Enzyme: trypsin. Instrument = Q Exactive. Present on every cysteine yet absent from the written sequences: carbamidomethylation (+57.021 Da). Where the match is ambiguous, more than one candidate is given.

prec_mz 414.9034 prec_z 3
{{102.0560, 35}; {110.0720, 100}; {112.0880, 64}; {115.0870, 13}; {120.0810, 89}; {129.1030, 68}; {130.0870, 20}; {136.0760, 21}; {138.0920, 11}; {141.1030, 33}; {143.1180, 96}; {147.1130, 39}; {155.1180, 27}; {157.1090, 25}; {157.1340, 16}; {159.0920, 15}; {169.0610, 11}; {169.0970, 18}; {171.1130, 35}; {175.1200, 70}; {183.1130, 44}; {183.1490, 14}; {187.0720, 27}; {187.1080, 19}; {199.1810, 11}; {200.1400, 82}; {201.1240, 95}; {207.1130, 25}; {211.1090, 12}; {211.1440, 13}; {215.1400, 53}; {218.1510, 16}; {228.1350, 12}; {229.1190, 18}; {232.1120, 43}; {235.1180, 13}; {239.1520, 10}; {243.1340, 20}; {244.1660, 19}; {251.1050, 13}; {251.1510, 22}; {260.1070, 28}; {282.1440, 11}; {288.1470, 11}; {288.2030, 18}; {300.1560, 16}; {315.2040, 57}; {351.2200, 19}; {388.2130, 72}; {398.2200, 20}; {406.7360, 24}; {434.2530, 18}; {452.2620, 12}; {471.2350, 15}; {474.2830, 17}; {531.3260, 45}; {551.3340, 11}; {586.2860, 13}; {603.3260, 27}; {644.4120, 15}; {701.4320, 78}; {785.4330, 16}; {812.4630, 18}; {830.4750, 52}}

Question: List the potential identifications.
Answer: IEGLEGLDKLR
Certainty: 90%

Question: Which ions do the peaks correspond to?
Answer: 175.12 y(1) | 288.20 y(2) | 531.33 y(4) | 644.41 y(5) | 701.43 y(6) | 351.22 y(6)++ | 830.48 y(7) | 243.13 b(2) | 300.16 b(3) | 157.11 y(1)-H2O | 200.14 y(3)-NH3++ | 812.46 y(7)-H2O | 406.74 y(7)-H2O++ | 282.14 b(3)-H2O | 215.14 a(2) | 102.06 imm E | 112.09 imm R-NH3

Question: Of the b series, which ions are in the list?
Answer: b2 and b3.